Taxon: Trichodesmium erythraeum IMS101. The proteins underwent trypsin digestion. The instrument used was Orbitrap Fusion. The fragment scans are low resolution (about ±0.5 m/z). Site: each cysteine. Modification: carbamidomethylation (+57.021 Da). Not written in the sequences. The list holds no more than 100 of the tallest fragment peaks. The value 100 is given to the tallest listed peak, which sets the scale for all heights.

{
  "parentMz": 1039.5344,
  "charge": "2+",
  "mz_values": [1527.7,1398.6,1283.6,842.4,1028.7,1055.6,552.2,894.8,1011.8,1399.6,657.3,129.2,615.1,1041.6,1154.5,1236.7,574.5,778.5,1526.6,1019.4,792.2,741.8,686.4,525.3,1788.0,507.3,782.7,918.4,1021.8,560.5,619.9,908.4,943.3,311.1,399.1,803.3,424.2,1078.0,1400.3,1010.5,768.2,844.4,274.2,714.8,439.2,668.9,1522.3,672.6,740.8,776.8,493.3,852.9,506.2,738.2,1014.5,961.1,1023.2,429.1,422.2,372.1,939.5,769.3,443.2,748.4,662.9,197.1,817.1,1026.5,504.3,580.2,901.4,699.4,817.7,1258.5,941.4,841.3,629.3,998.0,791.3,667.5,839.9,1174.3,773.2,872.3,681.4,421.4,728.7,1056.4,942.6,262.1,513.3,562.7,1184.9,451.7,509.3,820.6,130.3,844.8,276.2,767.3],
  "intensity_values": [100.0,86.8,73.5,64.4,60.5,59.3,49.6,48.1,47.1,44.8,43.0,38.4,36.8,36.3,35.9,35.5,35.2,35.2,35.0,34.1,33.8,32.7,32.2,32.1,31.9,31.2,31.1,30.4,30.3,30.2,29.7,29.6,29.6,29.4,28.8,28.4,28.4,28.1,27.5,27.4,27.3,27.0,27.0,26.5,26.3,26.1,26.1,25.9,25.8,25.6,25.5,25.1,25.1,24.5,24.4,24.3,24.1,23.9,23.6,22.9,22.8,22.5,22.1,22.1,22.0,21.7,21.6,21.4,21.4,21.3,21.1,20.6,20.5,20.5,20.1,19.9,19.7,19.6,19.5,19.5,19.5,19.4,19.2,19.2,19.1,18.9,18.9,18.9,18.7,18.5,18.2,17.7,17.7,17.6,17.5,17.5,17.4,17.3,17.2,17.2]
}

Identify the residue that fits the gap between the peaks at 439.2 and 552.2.
Gap: 113.0 | Match: leucine or isoleucine (L/I) | Residue mass: 113.1

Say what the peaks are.
842.4 is y8+ | 941.4 is y9+ +V | 1055.6 is y10+ +N | 1154.5 is y11+ +V | 1283.6 is y12+ +E | 1398.6 is y13+ +D | 1526.6 is y14+ +K | 820.6 is y15++ +I | 439.2 is b3+ +KYF | 552.2 is b4+ +I | 1236.7 is b10+ | 274.2 is b2-H2O+ | 421.4 is b3-H2O+ | 422.2 is b3-NH3+ | 778.5 is b6-NH3+ | 1056.4 is y10+ isotope | 1399.6 is y13+ isotope

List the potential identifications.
{"KYFIKDEVNVTSSTGSFR": "high"}

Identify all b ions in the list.
b3, b4 and b10.

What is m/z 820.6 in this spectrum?
The peak at m/z 820.6 is assigned to y15++, which represents the last 15 residues (IKDEVNVTSSTGSFR), charge 2+.

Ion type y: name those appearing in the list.
y8, y9, y10, y11, y12, y13, y14 and y15.